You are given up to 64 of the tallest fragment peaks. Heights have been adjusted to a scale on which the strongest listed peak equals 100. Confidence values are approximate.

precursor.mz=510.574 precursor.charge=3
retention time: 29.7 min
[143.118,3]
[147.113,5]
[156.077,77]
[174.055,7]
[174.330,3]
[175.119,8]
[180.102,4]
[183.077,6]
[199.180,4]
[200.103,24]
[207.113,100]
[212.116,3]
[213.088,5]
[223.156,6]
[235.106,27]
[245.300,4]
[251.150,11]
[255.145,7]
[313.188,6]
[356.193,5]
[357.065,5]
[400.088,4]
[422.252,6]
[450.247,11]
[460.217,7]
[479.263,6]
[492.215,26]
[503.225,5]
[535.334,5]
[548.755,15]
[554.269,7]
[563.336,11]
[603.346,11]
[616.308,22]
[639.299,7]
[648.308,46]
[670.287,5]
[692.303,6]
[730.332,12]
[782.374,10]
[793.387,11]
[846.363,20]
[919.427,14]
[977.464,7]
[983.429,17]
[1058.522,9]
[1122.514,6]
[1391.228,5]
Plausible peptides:
* AYAQIHLDDM[Oxidation]TVH (99%)
Modifications: oxidation on M10; Theoretical neutral mass: 1528.6980 Da; Explained intensity: 73%; Measured neutral mass: 1528.700 Da; Termini: one end was not made by the enzyme; Residues whose order the peaks leave open: A1-Y2, A3-Q4, L7-D9
Ions assigned: 207.11 = a2; 156.08 = y1; 648.31 = y11++; 235.11 = b2; 492.22 = y8++; 200.10 = internal AQ; 616.31 = y11-CH4SO++; 846.36 = y7; 983.43 = y8; 548.76 = y9++; 919.43 = y8-CH4SO; 251.15 = internal IH; 450.25 = internal AQIH; 460.22 = y8-CH4SO++; 255.15 = y2; 639.30 = y11-H2O++; 223.16 = internal IH-CO; 313.19 = internal AQI; 479.26 = internal IHLD; 503.23 = y4; 356.19 = y3

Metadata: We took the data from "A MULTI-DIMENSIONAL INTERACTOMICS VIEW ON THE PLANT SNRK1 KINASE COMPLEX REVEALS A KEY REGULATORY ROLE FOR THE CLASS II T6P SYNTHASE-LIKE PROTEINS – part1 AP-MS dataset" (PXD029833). Taxon: Arabidopsis thaliana. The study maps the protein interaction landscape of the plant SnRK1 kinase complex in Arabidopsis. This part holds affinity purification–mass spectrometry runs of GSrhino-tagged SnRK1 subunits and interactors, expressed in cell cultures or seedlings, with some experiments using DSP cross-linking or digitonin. The sample was digested using trypsin.